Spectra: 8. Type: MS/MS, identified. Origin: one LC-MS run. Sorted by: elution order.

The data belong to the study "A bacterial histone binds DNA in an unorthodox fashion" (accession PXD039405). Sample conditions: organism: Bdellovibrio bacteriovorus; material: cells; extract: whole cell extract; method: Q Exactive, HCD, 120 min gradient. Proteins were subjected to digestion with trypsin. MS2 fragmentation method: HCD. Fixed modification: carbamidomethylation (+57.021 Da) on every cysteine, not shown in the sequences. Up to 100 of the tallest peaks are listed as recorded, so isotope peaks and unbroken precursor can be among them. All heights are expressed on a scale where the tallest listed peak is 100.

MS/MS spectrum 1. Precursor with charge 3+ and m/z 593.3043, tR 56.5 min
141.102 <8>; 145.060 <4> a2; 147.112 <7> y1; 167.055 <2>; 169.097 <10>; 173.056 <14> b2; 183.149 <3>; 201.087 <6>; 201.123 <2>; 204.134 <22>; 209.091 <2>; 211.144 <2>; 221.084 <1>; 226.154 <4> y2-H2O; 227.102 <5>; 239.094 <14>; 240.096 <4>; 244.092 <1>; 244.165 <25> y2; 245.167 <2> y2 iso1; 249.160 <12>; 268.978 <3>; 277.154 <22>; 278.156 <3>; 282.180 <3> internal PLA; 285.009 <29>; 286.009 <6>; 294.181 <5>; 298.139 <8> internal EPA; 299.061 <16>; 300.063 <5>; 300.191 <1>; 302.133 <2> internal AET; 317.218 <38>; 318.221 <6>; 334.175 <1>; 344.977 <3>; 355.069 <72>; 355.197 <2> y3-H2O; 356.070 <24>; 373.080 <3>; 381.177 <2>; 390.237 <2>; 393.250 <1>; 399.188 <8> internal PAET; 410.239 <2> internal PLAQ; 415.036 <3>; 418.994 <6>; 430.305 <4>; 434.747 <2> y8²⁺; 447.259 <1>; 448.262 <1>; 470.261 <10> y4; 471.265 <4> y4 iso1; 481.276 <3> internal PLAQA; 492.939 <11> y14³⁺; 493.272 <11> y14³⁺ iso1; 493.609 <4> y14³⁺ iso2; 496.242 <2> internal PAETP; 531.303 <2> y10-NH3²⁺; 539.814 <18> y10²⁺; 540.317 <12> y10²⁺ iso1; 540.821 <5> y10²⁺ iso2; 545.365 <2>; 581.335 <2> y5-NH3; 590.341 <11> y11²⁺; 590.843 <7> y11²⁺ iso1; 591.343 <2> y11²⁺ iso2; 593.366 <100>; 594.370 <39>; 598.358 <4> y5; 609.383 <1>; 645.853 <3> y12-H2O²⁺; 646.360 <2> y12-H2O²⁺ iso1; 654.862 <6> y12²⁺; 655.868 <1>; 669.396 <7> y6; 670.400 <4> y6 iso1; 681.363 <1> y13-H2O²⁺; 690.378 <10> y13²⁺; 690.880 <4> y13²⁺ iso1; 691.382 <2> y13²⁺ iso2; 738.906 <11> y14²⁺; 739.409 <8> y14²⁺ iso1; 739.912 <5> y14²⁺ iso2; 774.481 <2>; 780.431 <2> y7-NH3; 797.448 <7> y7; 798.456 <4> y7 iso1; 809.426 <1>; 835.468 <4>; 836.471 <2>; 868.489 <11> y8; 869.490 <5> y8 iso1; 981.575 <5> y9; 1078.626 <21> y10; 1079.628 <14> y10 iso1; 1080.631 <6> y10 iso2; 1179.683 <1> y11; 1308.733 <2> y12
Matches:
#1 GDEPAETPLAQAKPEPK (confidence 99%)
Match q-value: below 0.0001
Residues the ladder does not order: G1-D2, P14-E15

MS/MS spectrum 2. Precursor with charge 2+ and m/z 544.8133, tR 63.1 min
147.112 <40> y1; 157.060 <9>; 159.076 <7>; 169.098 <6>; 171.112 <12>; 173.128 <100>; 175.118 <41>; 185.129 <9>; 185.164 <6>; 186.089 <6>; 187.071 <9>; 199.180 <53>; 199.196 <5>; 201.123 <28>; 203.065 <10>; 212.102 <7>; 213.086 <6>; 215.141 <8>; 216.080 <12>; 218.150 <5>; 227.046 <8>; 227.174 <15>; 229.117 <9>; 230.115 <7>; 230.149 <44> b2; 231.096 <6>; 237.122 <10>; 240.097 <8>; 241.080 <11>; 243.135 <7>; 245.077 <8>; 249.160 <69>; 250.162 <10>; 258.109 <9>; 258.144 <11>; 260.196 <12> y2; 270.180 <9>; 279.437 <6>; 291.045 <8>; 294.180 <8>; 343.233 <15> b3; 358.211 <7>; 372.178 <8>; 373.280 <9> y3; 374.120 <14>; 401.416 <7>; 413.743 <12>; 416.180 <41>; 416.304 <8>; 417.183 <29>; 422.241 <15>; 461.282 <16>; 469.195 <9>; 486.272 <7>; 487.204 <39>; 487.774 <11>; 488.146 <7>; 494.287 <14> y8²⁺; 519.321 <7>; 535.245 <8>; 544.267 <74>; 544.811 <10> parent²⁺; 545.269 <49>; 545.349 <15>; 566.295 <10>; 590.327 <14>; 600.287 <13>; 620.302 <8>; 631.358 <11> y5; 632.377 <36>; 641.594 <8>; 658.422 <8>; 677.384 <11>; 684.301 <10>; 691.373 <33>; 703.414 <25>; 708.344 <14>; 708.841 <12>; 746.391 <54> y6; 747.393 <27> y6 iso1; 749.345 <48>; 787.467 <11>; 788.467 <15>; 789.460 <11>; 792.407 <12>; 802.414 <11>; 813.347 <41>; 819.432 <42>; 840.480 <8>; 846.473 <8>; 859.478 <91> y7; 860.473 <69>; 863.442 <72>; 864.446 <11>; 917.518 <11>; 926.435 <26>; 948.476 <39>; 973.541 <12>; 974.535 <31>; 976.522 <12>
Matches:
#1 TKIDEELLK (confidence 99%)
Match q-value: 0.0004
Residues the ladder does not order: none

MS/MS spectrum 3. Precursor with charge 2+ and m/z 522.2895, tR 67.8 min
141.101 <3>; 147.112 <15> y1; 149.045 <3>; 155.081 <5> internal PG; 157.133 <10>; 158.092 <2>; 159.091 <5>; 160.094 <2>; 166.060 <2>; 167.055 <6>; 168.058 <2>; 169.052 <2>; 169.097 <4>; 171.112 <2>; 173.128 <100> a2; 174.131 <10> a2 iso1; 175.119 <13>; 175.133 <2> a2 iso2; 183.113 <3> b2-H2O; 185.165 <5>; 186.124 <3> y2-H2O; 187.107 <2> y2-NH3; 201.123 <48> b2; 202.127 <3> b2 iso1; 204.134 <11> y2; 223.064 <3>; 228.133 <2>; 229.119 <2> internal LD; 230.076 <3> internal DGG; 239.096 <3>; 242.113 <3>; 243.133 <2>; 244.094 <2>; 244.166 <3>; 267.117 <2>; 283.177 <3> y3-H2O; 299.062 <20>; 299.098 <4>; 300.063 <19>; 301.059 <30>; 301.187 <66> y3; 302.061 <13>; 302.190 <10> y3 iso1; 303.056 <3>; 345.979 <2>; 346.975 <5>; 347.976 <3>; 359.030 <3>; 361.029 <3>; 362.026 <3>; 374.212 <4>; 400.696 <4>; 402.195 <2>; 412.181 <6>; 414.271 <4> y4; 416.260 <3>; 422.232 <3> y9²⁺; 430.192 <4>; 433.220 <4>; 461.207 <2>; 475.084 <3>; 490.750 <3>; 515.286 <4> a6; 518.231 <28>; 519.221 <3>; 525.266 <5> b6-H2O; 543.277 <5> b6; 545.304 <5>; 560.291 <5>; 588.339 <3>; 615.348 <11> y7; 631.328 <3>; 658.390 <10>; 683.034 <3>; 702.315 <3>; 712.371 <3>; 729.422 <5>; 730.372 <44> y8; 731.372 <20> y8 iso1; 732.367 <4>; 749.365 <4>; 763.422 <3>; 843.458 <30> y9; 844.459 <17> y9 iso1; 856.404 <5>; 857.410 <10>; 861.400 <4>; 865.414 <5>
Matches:
#1 TVLDGGSLPGK (confidence 99%)
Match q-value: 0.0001
Residues the ladder does not order: T1-V2

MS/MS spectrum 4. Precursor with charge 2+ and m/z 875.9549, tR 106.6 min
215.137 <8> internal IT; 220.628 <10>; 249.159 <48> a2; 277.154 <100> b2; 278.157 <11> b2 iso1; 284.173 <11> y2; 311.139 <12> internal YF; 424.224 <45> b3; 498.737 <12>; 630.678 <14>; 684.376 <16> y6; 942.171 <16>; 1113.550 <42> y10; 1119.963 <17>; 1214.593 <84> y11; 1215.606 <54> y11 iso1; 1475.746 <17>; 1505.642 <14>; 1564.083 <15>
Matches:
#1 IYFITDQSVSALEHK (confidence 90%)
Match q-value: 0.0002
Residues the ladder does not order: I1-Y2, D6-V9, S10-E13, H14-K15

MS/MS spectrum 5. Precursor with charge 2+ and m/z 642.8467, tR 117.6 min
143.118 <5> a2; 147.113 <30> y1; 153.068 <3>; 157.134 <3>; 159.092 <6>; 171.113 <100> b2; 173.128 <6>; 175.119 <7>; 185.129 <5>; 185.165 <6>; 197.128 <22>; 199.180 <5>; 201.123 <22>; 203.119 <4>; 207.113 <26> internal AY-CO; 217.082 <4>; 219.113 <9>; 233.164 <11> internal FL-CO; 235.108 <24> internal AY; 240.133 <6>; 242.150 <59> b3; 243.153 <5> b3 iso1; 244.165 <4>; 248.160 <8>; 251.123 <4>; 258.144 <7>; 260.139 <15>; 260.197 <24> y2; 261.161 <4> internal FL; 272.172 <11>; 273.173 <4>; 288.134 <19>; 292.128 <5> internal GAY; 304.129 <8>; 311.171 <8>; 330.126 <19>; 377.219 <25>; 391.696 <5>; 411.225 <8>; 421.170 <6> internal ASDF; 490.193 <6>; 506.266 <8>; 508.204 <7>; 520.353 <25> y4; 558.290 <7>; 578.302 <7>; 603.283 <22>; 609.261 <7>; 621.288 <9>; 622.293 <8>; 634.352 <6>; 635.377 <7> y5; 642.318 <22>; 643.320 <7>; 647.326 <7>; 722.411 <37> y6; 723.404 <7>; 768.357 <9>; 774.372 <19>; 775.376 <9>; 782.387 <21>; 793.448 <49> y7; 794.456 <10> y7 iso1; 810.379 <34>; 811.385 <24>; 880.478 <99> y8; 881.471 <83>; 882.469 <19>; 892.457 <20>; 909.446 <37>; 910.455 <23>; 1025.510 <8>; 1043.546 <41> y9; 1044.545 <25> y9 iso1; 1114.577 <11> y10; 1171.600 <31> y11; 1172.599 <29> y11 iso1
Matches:
#1 LGAYSASDFLLK (confidence 99%)
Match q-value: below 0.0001
Residues the ladder does not order: F9-L10

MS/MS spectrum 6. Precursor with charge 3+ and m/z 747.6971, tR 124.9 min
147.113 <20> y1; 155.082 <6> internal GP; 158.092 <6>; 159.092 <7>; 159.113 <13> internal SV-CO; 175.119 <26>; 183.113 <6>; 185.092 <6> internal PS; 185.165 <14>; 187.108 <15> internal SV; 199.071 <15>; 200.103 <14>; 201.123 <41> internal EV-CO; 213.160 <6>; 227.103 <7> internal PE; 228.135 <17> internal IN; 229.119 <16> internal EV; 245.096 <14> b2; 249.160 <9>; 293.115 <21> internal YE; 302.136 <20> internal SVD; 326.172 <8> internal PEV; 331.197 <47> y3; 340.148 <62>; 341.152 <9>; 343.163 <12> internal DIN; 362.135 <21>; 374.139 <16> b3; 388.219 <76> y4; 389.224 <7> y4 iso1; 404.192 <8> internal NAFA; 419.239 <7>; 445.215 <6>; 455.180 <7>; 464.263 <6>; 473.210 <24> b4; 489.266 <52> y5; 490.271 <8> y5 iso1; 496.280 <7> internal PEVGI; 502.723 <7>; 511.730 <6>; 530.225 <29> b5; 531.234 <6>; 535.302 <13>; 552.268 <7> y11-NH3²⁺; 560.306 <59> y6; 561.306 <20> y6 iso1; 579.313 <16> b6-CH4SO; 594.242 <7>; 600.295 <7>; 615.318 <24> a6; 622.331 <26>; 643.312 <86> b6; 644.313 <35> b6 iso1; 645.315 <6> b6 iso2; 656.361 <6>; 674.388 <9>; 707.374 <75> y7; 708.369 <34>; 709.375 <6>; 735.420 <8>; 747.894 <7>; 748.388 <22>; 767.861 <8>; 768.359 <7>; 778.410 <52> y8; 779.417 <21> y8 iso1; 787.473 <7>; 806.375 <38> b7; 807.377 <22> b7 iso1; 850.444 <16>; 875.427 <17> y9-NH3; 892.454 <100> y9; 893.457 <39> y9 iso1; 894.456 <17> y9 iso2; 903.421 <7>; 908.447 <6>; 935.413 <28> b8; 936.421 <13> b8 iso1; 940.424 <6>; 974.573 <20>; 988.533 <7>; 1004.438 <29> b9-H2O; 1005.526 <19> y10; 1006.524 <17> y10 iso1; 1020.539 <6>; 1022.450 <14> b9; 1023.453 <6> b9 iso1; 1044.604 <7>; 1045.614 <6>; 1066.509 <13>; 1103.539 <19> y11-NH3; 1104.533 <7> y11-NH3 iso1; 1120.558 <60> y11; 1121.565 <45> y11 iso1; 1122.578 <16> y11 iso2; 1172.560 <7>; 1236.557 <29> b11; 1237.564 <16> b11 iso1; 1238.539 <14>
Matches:
#1 M[Oxidation]PEVGIYESVDINAFATGPSK (confidence 99%)
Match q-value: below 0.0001
Residues the ladder does not order: M1-P2, P19-S20

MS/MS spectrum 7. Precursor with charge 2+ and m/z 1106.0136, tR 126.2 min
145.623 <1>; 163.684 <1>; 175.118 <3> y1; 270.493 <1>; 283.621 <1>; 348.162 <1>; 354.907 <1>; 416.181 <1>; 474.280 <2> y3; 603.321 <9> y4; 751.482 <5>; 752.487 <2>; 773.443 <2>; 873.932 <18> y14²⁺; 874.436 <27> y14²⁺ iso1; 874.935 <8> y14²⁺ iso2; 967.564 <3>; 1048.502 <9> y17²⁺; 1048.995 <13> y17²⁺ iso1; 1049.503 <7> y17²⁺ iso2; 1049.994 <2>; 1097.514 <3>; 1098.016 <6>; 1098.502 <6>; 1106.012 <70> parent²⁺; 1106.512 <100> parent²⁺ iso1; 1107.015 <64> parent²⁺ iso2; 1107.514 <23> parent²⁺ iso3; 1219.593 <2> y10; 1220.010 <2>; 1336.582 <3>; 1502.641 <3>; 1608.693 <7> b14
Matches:
#1 DYADLREETIESADEIWR (confidence 90%)
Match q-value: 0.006
Residues the ladder does not order: Y2-D4, L5-E8, T9-D14, I16-W17

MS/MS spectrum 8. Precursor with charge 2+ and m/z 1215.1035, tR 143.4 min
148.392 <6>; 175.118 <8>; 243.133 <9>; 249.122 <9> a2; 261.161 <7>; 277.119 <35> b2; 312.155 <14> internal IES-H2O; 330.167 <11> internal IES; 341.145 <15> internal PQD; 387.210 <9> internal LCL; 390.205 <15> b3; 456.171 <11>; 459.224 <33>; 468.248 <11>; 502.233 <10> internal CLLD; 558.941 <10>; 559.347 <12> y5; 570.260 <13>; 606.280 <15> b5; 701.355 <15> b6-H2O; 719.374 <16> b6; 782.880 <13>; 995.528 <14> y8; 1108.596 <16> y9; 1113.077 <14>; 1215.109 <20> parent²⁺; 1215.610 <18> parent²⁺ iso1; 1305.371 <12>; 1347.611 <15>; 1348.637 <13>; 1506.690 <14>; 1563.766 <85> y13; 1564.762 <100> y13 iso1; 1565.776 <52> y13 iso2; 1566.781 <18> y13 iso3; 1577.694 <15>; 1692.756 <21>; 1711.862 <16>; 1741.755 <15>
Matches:
#1 EFIESLFPQDDIYLCLLDAK (confidence 90%)
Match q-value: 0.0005
Residues the ladder does not order: E1-F2, E4-S5, P8-D11, Y13-C15, L16-K20